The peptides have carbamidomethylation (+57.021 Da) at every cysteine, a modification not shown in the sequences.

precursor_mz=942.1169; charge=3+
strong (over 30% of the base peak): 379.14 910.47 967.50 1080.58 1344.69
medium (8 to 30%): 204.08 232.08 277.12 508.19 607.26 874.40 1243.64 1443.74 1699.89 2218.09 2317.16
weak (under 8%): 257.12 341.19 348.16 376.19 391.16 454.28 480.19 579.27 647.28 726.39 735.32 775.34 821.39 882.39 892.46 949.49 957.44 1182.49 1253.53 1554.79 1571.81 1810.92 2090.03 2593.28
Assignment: CAFEVGAFDQGAQVTYLGPSGSQIGHK (prob. 99%)
Calculated monoisotopic mass: 2823.3286 Da | Precursor mass error: +0.1 ppm | Intensity explained: 92% | Bond coverage: 17 of 26 | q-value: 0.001 | Precursor neutral mass: 2823.329 Da | Residues whose order the peaks leave open: C1-A2, G6-A7, D9-Q10, Q13-V14, P19-S20, G21-Q23, G25-K27
Assignments:
m/z 967.50: y10
m/z 910.47: y9
m/z 1344.69: y13
m/z 1080.58: y11
m/z 379.14: b3
m/z 1243.64: y12
m/z 508.19: b4
m/z 232.08: b2
m/z 2218.09: y22
m/z 204.08: a2
m/z 277.12: internal FE
m/z 2317.16: y23
m/z 1699.89: y17
m/z 607.26: b5
m/z 341.19: y3
m/z 1182.49: b11
m/z 1554.79: y15-17
m/z 735.32: b7
m/z 949.49: y10-18
m/z 454.28: y4
m/z 726.39: y7
m/z 391.16: internal FDQ
m/z 882.39: b8
m/z 376.19: internal FEV
m/z 1253.53: b12
m/z 480.19: a4
m/z 2090.03: y20
m/z 2593.28: y25
m/z 348.16: internal AFE
m/z 257.12: internal QGA
m/z 892.46: y9-18
m/z 1810.92: y18-17
m/z 1571.81: y15

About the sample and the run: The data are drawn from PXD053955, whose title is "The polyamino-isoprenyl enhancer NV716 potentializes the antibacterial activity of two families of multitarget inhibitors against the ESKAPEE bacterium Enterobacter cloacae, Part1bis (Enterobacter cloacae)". The biological material was derived from Enterobacter cloacae. Conditions of this sample: strain: ATCC 23355; material: cell lysate; extract: streptavidin enrichment of click-labelled proteins. The enzyme used for digestion was trypsin. Run on Q Exactive Plus. These are deconvoluted peaks, so an ion of higher charge, the precursor included, can appear at its 1+ m/z.